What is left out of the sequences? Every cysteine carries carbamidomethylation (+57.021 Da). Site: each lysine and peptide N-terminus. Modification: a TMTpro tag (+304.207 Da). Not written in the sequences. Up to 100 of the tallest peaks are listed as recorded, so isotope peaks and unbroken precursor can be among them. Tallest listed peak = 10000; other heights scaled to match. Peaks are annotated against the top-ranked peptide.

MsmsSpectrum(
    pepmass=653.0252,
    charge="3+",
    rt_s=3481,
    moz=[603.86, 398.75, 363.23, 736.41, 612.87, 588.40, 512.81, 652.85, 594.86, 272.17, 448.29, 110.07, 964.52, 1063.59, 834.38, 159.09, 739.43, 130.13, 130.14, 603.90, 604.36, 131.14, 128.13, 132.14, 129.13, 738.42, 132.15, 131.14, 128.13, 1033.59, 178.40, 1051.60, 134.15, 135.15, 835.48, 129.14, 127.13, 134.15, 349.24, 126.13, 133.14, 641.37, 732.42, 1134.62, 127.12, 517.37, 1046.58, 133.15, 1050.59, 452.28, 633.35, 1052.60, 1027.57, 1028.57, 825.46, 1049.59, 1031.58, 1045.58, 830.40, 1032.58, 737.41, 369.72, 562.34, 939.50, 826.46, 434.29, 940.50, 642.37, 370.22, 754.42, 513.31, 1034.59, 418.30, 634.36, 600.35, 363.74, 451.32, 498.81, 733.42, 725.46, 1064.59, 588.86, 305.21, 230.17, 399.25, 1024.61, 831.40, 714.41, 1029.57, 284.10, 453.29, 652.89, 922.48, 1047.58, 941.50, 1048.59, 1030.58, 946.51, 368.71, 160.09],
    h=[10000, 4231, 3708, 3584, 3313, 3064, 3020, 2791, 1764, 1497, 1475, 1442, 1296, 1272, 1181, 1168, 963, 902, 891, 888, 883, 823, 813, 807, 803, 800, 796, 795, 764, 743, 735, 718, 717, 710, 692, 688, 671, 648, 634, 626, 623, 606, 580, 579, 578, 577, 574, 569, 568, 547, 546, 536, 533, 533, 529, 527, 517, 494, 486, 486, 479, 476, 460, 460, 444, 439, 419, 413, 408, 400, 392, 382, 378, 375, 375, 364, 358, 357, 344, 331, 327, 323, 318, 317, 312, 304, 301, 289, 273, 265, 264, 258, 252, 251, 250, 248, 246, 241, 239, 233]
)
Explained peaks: immonium H at 110.07, reporter at 126.13, reporter at 127.12, reporter at 127.13, reporter at 128.13, reporter at 128.13, reporter at 129.13, reporter at 129.14, reporter at 130.13, reporter at 130.14, reporter at 131.14, reporter at 131.14, reporter at 132.14, reporter at 132.15, reporter at 133.14, reporter at 133.15, reporter at 134.15, reporter at 134.15, reporter at 135.15, y2 at 272.17, tag ion at 305.21, b4++ at 363.23, b4++ M+1 at 363.74, y7-H3PO4++ at 368.71, b5++ at 398.75, b5++ M+1 at 399.25, b1 at 418.30, b6++ at 448.29, b7++ at 512.81, b7++ M+1 at 513.31, b2 at 517.37, b8++ at 562.34, b3 at 588.40, b4 at 725.46, y7-H3PO4 at 736.41, y7-H3PO4 M+1 at 737.41, y7 at 834.38, y8-H3PO4 at 835.48, y9-H3PO4 at 964.52, b7 at 1024.61, y10-H3PO4 at 1063.59, y10-H3PO4 M+1 at 1064.59, y11-H3PO4 at 1134.62
Proposed sequence: IVAHAVEVPAVQS(+79.97)PR
How sure: 0.99
Close rivals: none
Molecular formula: C78[13C]7H143N22[15N]2O26P
Intensity explained: 51%
Bond coverage: 9 of 14
Protein match: Sororin (CDCA5, Q96FF9)
Precursor neutral mass: 1956.054 Da

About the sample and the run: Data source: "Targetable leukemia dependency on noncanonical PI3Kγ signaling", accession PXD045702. Biological source: Homo sapiens. Sample details: extract: phosphopeptide enrichment (Fe-NTA). Protein digestion was performed with trypsin. Recorded with HCD fragmentation (instrument: Orbitrap Fusion Lumos).